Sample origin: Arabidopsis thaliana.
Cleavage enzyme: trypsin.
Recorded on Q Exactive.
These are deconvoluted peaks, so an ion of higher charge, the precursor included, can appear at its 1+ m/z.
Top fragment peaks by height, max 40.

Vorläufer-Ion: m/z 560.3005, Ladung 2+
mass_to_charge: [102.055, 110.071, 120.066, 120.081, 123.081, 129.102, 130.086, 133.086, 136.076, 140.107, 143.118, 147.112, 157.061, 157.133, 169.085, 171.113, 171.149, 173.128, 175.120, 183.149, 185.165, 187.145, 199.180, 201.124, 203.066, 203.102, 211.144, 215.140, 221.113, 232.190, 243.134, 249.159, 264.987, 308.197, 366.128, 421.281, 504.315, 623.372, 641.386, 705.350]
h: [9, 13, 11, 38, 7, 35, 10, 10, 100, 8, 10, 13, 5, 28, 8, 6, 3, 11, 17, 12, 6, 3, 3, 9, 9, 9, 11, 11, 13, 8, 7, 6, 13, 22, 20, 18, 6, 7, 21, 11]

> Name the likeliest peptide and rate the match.
SDYLPPILTT (99%)

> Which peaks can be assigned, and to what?
y1 at 120.066; y2 at 221.113; y6 at 641.386; b2 at 203.066; b3 at 366.128; y1-H2O at 102.055; y2-H2O at 203.102; y6-H2O at 623.372; LPP internal at 308.197; LPPI internal at 421.281; immonium Y at 136.076

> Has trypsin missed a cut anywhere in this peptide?
The peptide contains none.

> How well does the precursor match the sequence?
Since the calculated m/z is 560.3002, the error works out to +0.5 ppm.